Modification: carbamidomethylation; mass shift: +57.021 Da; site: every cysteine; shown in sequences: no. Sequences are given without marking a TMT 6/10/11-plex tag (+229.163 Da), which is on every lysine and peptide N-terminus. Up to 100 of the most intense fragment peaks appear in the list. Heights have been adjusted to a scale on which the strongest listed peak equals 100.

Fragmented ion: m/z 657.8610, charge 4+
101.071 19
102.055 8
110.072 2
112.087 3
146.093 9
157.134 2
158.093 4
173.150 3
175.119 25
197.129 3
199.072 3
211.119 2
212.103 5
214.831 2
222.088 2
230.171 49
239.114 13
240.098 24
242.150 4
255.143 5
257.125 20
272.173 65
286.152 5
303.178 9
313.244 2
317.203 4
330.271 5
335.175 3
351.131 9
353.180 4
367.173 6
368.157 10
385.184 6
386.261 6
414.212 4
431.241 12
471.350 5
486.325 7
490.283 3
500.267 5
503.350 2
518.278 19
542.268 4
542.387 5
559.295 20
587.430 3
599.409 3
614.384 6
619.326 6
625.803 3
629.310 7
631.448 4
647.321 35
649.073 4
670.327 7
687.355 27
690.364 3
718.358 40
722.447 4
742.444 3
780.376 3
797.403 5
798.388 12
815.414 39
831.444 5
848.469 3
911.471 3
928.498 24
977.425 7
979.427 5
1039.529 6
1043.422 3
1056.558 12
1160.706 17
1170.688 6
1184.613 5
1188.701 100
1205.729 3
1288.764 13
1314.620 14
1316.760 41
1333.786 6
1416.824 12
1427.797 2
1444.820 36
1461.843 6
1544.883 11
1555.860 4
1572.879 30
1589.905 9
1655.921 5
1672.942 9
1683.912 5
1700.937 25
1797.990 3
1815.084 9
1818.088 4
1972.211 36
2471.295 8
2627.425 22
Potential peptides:
- SNSEALKQQQQLQQQQQR | firm, 99%
Theoretical neutral mass: 2627.4145 Da
Matched intensity: 69%
Backbone bonds with an ion: 16 of 17
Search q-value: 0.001
From protein: Misshapen-like kinase 1 (MINK1, Q8N4C8)
Position in protein: 364-381
Species: Homo sapiens
Precursor neutral mass: 2627.415 Da
Peak labels:
y(1)	175.119
y(2)	303.178
y(4)	559.295
y(5)	687.355
y(6)	815.414
y(7)	928.498
y(8)	1056.558
y(9)	1184.613
y(12)	1797.990
b(1)	317.203
b(2)	431.241
b(3)	518.278
b(4)	647.321
b(5)	718.358
b(6)	831.444
b(7)	1188.701
b(8)	1316.760
b(9)	1444.820
b(10)	1572.879
b(11)	1700.937
y(1)-NH3	158.093
y(2)-NH3	286.152
y(4)-NH3	542.268
y(5)-NH3	670.327
y(6)-NH3	798.388
y(7)-NH3	911.471
y(8)-NH3	1039.529
b(3)-H2O	500.267
b(4)-H2O	629.310
b(7)-H2O	1170.688
b(9)-NH3	1427.797
b(10)-NH3	1555.860
b(11)-NH3	1683.912
a(3)	490.283
a(4)	619.326
a(5)	690.364
a(7)	1160.706
a(8)	1288.764
a(9)	1416.824
a(10)	1544.883
a(11)	1672.942
internal QL	242.150
internal QQ	257.125
internal QQQ	385.184
internal LK	471.350
internal KQ	486.325
internal ALK	542.387
internal LKQ	599.409
internal KQQ	614.384
internal KQQQ	742.444
immonium Q	101.071
immonium E	102.055
immonium R-NH3	112.087
whole tag	230.171

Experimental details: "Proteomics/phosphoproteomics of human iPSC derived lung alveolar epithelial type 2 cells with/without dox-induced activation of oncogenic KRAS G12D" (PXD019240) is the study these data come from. The sample comes from Homo sapiens. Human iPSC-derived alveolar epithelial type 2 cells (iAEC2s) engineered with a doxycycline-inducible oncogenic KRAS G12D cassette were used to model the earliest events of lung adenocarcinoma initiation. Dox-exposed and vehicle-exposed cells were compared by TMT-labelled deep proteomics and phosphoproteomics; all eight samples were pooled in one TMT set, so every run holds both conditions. Recorded for this sample: strain: iPSC line with NKX2-1 GFP and SFTPC tdTomato reporters; material: iPSC-derived alveolar epithelial type 2 cells; genotype: doxycycline-inducible KRAS G12D in AAVS1; extract: whole proteome; tmt mix: doxycycline vs vehicle. Enzyme: trypsin. Instrument | Q Exactive HF-X. These are deconvoluted peaks, so an ion of higher charge, the precursor included, can appear at its 1+ m/z.